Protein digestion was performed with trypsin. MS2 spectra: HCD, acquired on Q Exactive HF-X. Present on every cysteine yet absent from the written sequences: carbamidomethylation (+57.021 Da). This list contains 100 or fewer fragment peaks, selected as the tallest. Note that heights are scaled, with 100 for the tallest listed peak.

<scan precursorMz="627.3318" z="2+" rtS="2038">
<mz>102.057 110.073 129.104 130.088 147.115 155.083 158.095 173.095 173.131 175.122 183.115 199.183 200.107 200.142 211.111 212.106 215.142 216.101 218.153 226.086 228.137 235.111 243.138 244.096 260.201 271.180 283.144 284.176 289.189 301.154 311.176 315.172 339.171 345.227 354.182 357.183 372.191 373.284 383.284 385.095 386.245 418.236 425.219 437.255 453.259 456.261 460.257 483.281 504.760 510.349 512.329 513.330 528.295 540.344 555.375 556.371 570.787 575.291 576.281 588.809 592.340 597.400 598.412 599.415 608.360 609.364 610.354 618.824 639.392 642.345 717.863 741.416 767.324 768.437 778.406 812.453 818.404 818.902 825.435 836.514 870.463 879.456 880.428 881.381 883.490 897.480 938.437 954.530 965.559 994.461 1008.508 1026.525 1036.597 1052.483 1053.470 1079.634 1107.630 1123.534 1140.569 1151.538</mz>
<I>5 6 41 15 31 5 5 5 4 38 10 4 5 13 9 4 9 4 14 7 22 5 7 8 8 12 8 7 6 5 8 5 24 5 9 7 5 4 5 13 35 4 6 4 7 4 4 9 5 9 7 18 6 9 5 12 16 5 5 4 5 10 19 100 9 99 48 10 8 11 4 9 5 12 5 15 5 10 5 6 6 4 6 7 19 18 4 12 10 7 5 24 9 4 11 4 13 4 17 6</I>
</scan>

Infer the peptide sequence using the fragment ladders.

With a charge of 2+, the precursor at m/z 627.3318 amounts to 1252.649 Da as a neutral molecule.

Beginning at water plus a proton (19.018), read the y ions from the C-terminus:
y1 147.115: +128.097 = K
y2 260.201: +113.086 = L/I
y3 373.284: +113.083 = L/I
y4 510.349: +137.065 = H
y5 639.392: +129.043 = E
y6 768.437: +129.045 = E
y7 897.480: +129.043 = E
y8 1026.525: +129.045 = E
y9 1140.569: +114.044 = N
From: last y ion; to: whole peptide (MH+); difference: 113.09 = L/I

b series, N-terminal end first, starting from the mass of a proton (1.007):
b2 228.137: +227.130 = a gap consistent with A + R, or L/I + N, or Q + V
b3 357.183: +129.046 = E
b 881.381: +524.198 = an unassigned stretch
b 994.461: +113.080 = L/I
MH+ minus water minus the last b ion: 241.18 = a gap consistent with K + L/I

Peptide: INEEEEHLLK | calculated mass: 1252.630 Da. These steps cannot tell L from I.

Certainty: 0.99
Matched peaks:
147.115  y1
260.201  y2
373.284  y3
510.349  y4
639.392  y5
768.437  y6
897.480  y7
1026.525  y8
1140.569  y9
570.787  y9^2
228.137  b2
357.183  b3
881.381  b7
994.461  b8
129.104  y1-H2O
130.088  y1-NH3
1008.508  y8-H2O
504.760  y8-H2O^2
1123.534  y9-NH3
211.111  b2-NH3
339.171  b3-H2O
200.142  a2
618.824  prec-NH3^2
102.057  imm E
110.073  imm H
Probably co-isolated: AGATAAAVWTAHK/2 at m/z 627.84, with b3 200.107, y2 284.176, b4 301.154, b5 372.191, y4 456.261, y5 642.345, y6 741.416, y7 812.453, y8 883.490, y9 954.530